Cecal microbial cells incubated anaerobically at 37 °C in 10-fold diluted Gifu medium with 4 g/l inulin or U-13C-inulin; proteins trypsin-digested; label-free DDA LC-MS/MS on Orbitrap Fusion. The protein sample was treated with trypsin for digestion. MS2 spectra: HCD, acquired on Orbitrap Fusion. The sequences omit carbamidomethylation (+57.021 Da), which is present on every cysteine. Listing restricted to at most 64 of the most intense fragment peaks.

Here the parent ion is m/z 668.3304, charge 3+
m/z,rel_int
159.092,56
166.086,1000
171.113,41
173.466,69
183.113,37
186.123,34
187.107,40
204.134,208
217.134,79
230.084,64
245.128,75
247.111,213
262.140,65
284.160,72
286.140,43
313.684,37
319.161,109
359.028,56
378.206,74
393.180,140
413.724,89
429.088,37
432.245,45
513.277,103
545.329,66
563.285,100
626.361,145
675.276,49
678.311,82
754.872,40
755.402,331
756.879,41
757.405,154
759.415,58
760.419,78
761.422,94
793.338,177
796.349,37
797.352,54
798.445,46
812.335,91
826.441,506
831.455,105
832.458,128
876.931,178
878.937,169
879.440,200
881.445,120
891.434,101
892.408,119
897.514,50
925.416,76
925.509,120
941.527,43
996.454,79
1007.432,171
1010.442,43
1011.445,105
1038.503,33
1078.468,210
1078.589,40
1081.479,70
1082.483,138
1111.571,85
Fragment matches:
826.441 b7
755.402 b6
1078.468 y10
793.338 y7
1007.432 y9
626.361 b5
393.180 y3
925.509 b8
892.408 y8
513.277 b4
563.285 y5
413.724 b7++
1111.571 b10
678.311 y6
378.206 b6++
262.140 y2
897.514 a8
798.445 a7
286.140 internal-VAD
313.684 b5++
Interpretation: RNELIEAVADVDDGIMDK (99%)
Formula: C83H139N23O32S; Calculated monoisotopic mass: 2001.9677 Da; Matched intensity: 37%; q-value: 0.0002; Neutral mass: 2001.969 Da; Stretches of unproven order: R1-L4, G14-I15, D17-K18
Likely co-fragmented peptide: VM(ox)PFWEDHIAPDLLDGK [z=3] - y2 204.134, b2 247.111, y3 319.161, y4 432.245, y5 545.329, y7 757.405, y9 941.527, y10 1078.589